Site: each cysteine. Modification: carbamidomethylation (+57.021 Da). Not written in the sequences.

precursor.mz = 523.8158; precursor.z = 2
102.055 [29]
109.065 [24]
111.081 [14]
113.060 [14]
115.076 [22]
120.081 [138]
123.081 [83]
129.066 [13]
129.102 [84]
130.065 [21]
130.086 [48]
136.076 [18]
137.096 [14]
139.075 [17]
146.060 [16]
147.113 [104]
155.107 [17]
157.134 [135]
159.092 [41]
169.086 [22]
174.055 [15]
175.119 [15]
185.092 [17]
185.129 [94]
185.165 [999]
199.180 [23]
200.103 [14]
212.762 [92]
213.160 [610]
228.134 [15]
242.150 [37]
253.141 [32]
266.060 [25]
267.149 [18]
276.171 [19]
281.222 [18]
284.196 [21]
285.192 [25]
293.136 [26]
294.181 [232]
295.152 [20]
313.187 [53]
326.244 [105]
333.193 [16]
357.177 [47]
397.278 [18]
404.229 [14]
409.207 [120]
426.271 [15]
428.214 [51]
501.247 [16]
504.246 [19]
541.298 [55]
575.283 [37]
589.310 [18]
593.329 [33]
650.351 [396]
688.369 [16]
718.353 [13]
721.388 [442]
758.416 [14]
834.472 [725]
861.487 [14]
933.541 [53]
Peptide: LVLAGALDFK
Conf.: almost certain
Modified residues: none | Chemical formula: C50H83N11O13 | Mass error: -0.1 ppm | Explained intensity: 82% | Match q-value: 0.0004
Explained peaks: 185.165 a2, 834.472 y8, 213.160 b2, 721.388 y7, 650.351 y6, 294.181 y2, 120.081 Imm-F, 157.134 int LA-CO, 409.207 y3, 326.244 b3, 147.113 y1, 185.129 int LA, 129.102 y1-H2O, 313.187 int LAGA, 933.541 y9, 130.086 y1-NH3, 357.177 int GALD, 242.150 int LAG, 593.329 y5, 284.196 int VLA, 276.171 y2-H2O, 397.278 b4, 200.103 int AGA, 129.066 int AG

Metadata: Species: Nicotiana benthamiana. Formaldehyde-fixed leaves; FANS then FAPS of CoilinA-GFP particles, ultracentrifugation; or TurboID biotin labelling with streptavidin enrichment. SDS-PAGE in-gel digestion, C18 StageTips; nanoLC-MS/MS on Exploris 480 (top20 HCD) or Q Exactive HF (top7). Proteins were cut into peptides with trypsin. Fragments with a clear isotope pattern were recalculated as singly charged ions.